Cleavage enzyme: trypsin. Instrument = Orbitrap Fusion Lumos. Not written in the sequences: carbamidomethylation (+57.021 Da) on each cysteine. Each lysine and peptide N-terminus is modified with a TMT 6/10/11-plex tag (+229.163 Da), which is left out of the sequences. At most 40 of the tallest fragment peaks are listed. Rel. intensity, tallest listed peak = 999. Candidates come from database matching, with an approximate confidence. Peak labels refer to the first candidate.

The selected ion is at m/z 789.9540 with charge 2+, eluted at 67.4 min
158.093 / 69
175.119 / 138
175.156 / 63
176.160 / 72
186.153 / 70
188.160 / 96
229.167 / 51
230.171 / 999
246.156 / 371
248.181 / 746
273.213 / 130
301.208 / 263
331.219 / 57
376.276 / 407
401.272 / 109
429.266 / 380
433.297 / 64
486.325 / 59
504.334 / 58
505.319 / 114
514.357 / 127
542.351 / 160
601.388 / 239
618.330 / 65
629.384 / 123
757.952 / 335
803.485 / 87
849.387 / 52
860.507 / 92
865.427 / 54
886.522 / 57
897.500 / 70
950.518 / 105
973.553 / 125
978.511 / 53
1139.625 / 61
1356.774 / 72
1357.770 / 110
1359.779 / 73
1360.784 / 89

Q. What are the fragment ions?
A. 376.276 -> y1 +K | 505.319 -> y2 +E | 803.485 -> y5 +GQL | 950.518 -> y6 +M[Oxidation] | 301.208 -> b1 +A | 429.266 -> b2 +Q | 542.351 -> b3 +I | 629.384 -> b4 +S | 886.522 -> y6-CH4SO | 973.553 -> y7-CH4SO | 897.500 -> b7-CH4SO | 1139.625 -> b9-CH4SO | 273.213 -> a1 | 401.272 -> a2 | 514.357 -> a3 | 601.388 -> a4 | 757.952 -> precursor-CH4SO++ | 230.171 -> intact tag

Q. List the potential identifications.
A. AQISM[Oxidation]GQLEK (99%)

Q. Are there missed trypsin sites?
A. None.

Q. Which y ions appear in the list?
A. y1, y2, y5 and y6.

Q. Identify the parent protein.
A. Carbonic anhydrase 14 (Ca14, Q9WVT6), residues 234 to 243.